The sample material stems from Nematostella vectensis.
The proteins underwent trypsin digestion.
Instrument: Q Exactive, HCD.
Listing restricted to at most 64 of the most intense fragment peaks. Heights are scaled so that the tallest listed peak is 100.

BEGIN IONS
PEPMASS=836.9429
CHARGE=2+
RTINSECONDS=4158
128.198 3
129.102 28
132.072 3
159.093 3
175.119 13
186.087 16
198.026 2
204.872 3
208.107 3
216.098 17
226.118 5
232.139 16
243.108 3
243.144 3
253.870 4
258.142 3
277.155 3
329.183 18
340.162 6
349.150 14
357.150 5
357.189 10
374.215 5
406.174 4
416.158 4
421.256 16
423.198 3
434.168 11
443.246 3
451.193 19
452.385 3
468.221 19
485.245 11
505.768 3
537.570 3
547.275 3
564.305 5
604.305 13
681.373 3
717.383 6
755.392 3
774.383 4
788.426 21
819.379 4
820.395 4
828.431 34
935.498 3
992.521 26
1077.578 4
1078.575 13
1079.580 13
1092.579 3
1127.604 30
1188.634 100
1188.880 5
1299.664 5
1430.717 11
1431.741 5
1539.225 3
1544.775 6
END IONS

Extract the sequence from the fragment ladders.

Precursor m/z = 836.9429, charge = 2+, neutral mass = 1671.871 Da.

y-ion series, C-terminus onward, starting at 19.018 (water plus a proton):
y1 175.119: +156.101 = R
y2 232.139: +57.020 = G
y ion 547.275: +315.136 = a mass that would fit E + W
y ion 604.305: +57.030 = G
y ion 717.383: +113.078 = L/I
y ion 788.426: +71.043 = A
y ion 935.498: +147.072 = F
y ion 992.521: +57.023 = G
y ion 1188.634: +196.113 = a mass that would fit P + V
y ion 1430.717: +242.083 = a mass that would fit N + Q
y ion 1544.775: +114.058 = N
From the last y ion to the intact peptide (MH+): 128.10 = K

We read the b series from the N-terminus, starting from a proton (1.007):
b2 243.144: +242.137 = a mass that would fit E + L/I, or K + N
b3 357.189: +114.045 = N
b4 485.245: +128.056 = Q
b6 681.373: +196.128 = a mass that would fit P + V

Putting the steps together: KNNQ[196.128]GFALG[315.136]GR. This is not a full sequence. L is written for L/I.

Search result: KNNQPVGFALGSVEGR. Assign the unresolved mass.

196.128 = PV (calculated 196.121)
315.136 = SVE (calculated 315.143)
The whole peptide comes to 1671.869 Da, against 1671.871 measured.

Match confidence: high, 99%
Fragment ions:
175.12: y1
232.14: y2
547.28: y5
604.31: y6
717.38: y7
788.43: y8
935.50: y9
992.52: y10
1188.63: y12
1430.72: y14
1544.78: y15
243.14: b2
357.19: b3
485.25: b4
681.37: b6
1299.66: y13-NH3
226.12: b2-NH3
340.16: b3-NH3
468.22: b4-NH3
828.43: prec-NH3++
243.11: internal NQ
258.14: internal LGS
329.18: internal ALGS
357.15: internal NNQ